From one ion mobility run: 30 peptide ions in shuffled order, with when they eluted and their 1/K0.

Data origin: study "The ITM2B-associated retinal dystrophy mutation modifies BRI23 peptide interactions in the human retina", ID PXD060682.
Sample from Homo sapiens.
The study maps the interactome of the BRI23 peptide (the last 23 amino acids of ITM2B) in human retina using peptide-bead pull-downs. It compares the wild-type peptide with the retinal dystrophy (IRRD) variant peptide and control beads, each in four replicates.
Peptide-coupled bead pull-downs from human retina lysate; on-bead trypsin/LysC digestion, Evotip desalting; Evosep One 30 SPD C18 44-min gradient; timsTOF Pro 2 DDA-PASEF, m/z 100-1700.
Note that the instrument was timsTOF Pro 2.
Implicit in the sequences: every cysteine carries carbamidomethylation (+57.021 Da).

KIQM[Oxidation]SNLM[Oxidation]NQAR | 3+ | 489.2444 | 7.2 min | 0.766
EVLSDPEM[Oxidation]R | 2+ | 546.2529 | 15.2 min | 0.869
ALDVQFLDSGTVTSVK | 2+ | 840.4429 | 34.7 min | 1.113
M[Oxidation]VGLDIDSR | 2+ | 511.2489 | 23.4 min | 0.842
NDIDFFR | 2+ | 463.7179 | 28.9 min | 0.797
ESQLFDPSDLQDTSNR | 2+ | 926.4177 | 28.7 min | 1.148
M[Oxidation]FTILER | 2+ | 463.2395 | 25.4 min | 0.786
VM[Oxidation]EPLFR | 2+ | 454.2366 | 26.5 min | 0.805
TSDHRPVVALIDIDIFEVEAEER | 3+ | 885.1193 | 42.1 min | 1.017
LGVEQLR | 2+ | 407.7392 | 16.3 min | 0.782
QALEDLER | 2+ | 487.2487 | 15.5 min | 0.858
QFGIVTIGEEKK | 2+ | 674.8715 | 23.8 min | 1.015
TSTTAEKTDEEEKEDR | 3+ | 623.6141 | 4.9 min | 0.852
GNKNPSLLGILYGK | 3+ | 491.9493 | 34.9 min | 0.816
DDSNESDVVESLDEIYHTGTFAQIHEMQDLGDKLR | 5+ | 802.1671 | 42.2 min | 1.003
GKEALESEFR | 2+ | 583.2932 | 14.2 min | 0.930
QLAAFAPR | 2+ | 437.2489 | 18.9 min | 0.795
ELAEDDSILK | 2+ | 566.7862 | 20.3 min | 0.892
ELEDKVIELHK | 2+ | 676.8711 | 17.0 min | 1.032
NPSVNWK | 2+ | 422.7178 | 13.5 min | 0.754
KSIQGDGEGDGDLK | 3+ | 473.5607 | 7.2 min | 0.760
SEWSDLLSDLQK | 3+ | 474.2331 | 41.7 min | 0.772
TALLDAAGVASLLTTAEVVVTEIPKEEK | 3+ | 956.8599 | 42.5 min | 1.187
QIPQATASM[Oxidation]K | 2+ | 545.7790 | 7.9 min | 0.847
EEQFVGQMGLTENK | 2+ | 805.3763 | 24.1 min | 1.053
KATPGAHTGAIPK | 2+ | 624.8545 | 6.0 min | 0.935
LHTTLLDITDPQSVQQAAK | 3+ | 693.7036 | 31.2 min | 0.904
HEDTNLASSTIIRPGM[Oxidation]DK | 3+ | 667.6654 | 18.8 min | 0.980
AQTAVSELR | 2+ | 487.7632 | 11.8 min | 0.838
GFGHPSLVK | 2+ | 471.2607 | 13.1 min | 0.827